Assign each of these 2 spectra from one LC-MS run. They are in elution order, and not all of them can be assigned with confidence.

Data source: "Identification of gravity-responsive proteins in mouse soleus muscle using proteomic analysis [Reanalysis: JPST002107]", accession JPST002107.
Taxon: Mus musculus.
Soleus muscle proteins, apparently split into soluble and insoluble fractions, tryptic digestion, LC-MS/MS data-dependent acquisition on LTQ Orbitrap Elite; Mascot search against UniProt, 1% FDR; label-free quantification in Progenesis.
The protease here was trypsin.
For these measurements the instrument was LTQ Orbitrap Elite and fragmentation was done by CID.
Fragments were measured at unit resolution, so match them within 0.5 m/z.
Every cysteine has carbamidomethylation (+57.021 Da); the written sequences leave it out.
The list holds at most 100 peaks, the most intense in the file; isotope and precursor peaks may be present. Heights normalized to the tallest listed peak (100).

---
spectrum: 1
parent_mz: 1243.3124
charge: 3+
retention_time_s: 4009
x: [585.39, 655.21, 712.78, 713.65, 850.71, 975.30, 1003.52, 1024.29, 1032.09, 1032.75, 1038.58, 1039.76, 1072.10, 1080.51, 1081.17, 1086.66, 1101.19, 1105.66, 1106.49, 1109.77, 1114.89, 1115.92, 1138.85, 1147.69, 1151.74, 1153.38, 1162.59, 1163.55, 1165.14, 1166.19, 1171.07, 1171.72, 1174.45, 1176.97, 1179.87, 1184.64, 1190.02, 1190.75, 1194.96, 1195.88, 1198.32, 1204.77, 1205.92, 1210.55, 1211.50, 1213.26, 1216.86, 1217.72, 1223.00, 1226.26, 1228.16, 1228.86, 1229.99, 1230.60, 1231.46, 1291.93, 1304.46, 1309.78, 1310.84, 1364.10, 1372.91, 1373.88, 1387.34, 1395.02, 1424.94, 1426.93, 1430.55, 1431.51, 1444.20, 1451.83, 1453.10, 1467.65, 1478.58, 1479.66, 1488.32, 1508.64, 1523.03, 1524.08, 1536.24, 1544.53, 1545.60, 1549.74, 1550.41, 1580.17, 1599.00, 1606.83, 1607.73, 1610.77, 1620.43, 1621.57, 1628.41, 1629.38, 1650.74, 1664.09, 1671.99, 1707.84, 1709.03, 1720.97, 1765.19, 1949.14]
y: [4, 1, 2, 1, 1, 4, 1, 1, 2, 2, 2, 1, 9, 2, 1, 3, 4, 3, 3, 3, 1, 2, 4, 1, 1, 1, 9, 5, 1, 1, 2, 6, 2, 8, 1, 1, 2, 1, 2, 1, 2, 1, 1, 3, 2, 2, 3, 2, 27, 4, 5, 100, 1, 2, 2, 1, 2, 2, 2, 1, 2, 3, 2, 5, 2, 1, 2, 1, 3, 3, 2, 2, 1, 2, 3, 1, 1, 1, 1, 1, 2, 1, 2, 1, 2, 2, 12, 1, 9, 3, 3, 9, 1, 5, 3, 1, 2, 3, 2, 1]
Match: VVANSPAN[+0.9840]ADYQERFNPSVLKDSALSTHKPIEVK with an M+2 precursor (prob. 35%); alternatively VVANSPANADYQ[+0.9840]ERFNPSVLKDSALSTHKPIEVK with an M+2 precursor (prob. 30%); alternatively VVANSPANADYQERFN[+0.9840]PSVLKDSALSTHKPIEVK with an M+2 precursor (prob. 20%)
Identified fragments, assuming the first: 585.39 [y5] | 1223.00 [y11] | 1765.19 [y16] | 975.30 [y18^2] | 1628.41 [y29^2] | 1671.99 [y30^2] | 1176.97 [y32^3] | 1664.09 [b15] | 1086.66 [b11-NH3]

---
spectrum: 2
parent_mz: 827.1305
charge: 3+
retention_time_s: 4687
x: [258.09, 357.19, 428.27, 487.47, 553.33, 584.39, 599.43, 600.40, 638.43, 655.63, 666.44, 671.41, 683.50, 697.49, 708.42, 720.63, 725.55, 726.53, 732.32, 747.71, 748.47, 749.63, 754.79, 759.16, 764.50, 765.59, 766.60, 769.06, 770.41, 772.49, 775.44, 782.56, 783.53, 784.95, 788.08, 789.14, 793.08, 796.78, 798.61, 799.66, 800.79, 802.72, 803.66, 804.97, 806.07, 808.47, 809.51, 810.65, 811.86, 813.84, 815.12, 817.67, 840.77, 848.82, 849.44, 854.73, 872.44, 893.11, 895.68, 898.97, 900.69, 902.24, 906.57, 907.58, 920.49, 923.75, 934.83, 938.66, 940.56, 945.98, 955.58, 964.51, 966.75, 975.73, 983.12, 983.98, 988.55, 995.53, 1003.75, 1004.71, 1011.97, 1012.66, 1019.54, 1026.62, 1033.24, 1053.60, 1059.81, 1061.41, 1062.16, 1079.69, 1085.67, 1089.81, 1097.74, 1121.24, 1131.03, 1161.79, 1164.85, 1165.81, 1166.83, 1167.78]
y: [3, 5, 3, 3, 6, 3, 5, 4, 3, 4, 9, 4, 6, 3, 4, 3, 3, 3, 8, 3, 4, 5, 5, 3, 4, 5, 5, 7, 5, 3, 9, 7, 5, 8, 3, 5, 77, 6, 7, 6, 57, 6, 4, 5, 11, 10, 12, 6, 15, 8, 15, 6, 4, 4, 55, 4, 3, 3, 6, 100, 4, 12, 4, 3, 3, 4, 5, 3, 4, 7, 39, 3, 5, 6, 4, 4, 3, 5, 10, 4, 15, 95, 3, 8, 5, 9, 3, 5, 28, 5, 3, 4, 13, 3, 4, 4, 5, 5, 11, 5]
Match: VGEAVNLVIPFQ[+0.9840]GKPRPELTWK (prob. 90%)
Backbone bonds with an ion: 10 of 21
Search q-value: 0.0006
Identified fragments: 1026.62 [y8] | 793.08 [y13^2] | 849.44 [y14^2] | 898.97 [y15^2] | 955.58 [y16^2] | 1012.66 [y17^2] | 1062.16 [y18^2] | 1097.74 [y19^2] | 775.44 [y20^3] | 357.19 [b4] | 683.50 [b7] | 782.56 [b8] | 902.24 [b17^2] | 1003.75 [y17-H2O^2] | 666.44 [b7-NH3]